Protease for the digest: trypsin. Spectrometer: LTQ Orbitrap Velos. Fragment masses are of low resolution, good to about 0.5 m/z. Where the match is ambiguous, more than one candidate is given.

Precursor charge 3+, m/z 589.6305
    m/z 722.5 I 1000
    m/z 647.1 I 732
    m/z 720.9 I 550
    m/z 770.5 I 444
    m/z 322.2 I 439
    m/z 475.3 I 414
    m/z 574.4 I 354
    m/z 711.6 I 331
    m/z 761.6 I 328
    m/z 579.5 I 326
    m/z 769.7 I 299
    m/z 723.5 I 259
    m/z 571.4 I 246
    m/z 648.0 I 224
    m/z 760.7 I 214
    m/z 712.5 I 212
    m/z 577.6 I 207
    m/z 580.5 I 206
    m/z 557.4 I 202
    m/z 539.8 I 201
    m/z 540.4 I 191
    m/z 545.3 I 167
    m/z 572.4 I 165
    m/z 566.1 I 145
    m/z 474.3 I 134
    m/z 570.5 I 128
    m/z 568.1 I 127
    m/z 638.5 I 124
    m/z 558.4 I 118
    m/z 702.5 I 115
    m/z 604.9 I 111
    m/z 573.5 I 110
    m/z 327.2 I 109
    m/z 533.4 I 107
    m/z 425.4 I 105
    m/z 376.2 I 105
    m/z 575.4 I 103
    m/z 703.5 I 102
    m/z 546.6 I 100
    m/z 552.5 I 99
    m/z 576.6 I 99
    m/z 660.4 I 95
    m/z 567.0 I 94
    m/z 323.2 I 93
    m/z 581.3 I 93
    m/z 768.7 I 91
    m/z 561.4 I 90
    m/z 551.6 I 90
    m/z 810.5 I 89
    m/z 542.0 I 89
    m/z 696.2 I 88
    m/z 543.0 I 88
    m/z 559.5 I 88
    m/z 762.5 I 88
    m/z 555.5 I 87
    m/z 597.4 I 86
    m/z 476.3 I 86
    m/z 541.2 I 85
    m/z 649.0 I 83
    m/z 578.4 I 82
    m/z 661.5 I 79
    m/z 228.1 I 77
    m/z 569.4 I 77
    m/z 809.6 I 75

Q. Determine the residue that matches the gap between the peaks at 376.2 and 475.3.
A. Delta = 99.1; match: valine (V) (residue mass 99.1).

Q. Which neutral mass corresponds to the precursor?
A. 1765.870 Da, obtained as 3 × (m/z − 1.00728).

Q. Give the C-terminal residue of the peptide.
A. Arginine, symbol R.

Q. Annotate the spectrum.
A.
ion	m/z
y3	376.2
y4	475.3
y5	574.4
y6	702.5
y12^2	720.9
y13^2	770.5
b3	228.1
b4	327.2
b5	474.3
b11^2	597.4
b12^2	647.1
y4 isotope	476.3
y5 isotope	575.4

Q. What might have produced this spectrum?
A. GAVVFDNTNFQVVNSR - 99%